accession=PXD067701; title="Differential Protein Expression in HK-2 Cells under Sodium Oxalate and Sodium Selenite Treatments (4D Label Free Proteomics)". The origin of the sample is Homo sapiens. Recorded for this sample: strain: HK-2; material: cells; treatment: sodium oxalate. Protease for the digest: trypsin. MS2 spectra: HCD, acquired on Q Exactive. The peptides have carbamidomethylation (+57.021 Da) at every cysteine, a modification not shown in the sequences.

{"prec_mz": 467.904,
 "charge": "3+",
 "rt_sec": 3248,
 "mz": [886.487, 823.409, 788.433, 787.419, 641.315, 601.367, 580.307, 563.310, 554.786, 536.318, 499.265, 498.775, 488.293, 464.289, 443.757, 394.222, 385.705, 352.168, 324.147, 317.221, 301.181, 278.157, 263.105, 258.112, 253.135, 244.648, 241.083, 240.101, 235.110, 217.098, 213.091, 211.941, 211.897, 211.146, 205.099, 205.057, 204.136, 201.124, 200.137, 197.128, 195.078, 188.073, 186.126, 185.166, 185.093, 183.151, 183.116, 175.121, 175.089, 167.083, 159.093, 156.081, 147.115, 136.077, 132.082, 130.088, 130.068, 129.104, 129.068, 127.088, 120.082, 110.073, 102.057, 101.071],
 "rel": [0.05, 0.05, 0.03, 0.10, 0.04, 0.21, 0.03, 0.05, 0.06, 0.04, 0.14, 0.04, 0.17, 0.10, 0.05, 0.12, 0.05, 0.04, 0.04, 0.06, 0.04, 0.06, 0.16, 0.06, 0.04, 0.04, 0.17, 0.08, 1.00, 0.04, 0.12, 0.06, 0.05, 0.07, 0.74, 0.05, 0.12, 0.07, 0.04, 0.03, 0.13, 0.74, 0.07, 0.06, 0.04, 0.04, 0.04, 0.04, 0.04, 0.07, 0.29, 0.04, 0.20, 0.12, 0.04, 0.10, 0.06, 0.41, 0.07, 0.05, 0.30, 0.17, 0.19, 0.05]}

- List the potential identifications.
  EEEQVWHFLGK
Chance of being right: 99%

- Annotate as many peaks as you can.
  Imm-Q 101.071 | a1 102.057 | Imm-H 110.073 | Imm-F 120.082 | y1-H2O 129.104 | y1-NH3 130.088 | y1 147.115 | Imm-W 159.093 | y2-H2O 186.126 | y2 204.136 | b2-H2O 241.083 | y5^2 301.181 | y3 317.221 | y6-NH3^2 385.705 | y6^2 394.222 | y7^2 443.757 | y4 464.289 | y8-NH3^2 499.265 | y9-H2O^2 563.310 | y6 787.419 | y7 886.487

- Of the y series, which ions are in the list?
  y1, y2, y3, y4, y5, y6 and y7.

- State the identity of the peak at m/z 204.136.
  That peak, m/z 204.136, is y2: the last 2 residues (GK), charge 1+.

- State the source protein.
  Inorganic pyrophosphatase 2, mitochondrial (PPA2, Q9H2U2), residues 324 to 334.

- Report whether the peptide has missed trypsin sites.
  It has none.